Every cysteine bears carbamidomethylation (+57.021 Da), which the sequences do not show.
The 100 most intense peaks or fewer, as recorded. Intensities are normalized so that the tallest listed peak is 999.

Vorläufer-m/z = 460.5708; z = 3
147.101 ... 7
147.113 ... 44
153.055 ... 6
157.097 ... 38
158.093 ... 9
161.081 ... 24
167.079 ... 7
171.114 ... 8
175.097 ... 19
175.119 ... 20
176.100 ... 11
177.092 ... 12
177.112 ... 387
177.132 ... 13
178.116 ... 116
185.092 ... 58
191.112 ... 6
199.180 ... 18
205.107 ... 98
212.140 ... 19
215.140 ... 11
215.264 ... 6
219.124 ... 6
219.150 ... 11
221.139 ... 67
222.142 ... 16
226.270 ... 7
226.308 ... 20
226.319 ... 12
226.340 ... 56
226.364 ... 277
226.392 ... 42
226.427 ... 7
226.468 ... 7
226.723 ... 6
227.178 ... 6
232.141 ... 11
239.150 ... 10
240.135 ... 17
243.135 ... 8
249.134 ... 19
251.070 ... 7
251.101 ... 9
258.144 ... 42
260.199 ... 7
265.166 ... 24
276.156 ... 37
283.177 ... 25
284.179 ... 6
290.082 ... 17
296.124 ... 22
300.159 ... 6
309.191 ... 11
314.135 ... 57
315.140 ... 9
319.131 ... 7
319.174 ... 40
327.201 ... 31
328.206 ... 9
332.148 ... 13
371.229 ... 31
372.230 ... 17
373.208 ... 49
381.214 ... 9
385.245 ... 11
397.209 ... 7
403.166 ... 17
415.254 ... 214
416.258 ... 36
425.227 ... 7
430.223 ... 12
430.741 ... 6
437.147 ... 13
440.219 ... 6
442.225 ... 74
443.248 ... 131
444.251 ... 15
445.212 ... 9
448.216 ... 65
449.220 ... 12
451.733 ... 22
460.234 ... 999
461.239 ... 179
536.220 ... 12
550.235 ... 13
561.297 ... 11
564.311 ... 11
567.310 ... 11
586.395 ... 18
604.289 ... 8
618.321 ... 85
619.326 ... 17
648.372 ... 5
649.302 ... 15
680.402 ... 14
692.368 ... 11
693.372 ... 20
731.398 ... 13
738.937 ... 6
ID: VFCELLGLESGR
Match confidence: 90%
Competing matches: none
Modifications: only the fixed ones; Chemical formula: C60H98N16O19S; Intensity explained: 8%; Bond coverage: 8 of 11; Protein: Unconventional myosin-Vc (MYO5C, Q9NQX4); Location: 357-368; Taxon: Homo sapiens; Residues the ladder does not order: V1-E4
Peak annotations:
y(1) 175.119
y(2) 232.141
y(3) 319.174
y(4) 448.216
y(5) 561.297
y(6) 618.321
y(7) 731.398
b(4) 536.220
b(5) 649.302
y(1)-NH3 158.093
a(2) 219.150
y(4) isotope 449.220
y(6) isotope 619.326

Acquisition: The sample originates from Homo sapiens. Digestion enzyme: trypsin. These are HCD spectra acquired on Orbitrap Exploris 480.